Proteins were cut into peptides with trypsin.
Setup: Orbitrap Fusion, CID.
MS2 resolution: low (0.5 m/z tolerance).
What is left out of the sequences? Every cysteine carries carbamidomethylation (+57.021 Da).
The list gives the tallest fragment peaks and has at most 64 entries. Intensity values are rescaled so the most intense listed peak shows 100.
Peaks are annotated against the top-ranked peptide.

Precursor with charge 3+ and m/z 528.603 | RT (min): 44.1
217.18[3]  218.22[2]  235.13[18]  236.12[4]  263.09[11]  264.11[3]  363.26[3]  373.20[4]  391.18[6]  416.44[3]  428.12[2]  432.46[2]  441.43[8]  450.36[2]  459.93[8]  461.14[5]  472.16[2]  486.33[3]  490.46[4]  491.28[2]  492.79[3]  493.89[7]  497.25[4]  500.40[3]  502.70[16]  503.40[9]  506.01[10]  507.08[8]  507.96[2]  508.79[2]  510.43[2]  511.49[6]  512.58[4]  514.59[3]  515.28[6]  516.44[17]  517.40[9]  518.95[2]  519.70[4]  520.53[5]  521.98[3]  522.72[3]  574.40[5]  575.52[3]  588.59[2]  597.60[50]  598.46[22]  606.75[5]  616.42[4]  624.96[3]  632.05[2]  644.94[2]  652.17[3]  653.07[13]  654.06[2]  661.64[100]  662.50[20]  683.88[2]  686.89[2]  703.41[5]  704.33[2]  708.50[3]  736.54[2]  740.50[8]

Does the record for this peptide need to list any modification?
Negative.

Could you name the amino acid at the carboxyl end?
K, lysine.

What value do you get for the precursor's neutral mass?
That works out to 1582.787 Da: (m/z − 1.00728) × 3.

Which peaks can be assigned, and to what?
235.13 is a2, 263.09 is b2, 373.20 is b3-H2O, 391.18 is b3, 441.43 is b7++ or y11+++, 459.93 is y8++, 506.01 is b8++, 574.40 is y5, 597.60 is y10++, 661.64 is y11++, 683.88 is b11++, 703.41 is y6, 704.33 is y6 M+1

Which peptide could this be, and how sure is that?
DFQFQSKELNEAK
Confidence: secure

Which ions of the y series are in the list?
y5, y6, y8, y10 and y11.